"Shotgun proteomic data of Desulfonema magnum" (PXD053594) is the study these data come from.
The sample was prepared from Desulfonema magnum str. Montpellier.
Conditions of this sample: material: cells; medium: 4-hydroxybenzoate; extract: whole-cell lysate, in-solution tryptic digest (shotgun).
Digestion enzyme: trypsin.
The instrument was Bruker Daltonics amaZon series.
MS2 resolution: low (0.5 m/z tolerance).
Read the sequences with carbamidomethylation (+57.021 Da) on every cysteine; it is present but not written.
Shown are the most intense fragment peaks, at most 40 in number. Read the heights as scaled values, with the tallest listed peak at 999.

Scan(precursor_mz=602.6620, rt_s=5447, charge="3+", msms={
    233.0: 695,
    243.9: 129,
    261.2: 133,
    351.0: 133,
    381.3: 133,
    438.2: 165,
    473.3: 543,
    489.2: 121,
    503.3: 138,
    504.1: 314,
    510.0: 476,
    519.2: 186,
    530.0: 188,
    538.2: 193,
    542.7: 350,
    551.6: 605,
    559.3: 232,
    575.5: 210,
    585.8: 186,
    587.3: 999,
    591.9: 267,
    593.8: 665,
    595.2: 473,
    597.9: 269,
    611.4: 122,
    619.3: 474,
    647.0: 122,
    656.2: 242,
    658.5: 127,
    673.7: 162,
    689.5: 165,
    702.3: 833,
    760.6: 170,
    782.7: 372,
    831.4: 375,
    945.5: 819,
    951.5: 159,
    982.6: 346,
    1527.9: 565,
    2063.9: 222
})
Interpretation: no confident match
Neutral mass: 1804.964 Da